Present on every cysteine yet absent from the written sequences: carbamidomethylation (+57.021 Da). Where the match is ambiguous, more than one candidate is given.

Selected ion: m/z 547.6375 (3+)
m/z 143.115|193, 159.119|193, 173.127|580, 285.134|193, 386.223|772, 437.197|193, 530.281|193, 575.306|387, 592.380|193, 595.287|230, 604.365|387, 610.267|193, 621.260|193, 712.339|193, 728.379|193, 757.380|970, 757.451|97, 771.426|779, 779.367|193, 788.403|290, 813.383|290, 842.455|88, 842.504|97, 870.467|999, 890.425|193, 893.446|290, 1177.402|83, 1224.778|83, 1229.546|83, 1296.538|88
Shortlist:
1. VRDESGLIPVGTELR (0.60)
Neutral mass: 1639.891 Da
Labelled peaks:
575.31,y5
771.43,y7
386.22,y7++
757.38,b7
870.47,b8
285.13,b5-H2O++

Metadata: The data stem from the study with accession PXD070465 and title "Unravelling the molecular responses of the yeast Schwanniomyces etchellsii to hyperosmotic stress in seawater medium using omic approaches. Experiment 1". Sample conditions: organism: Schwanniomyces etchellsii; strain: CECT 11406; material: yeast cells. The proteins had been digested by trypsin. The peptides were measured on TripleTOF 6600+.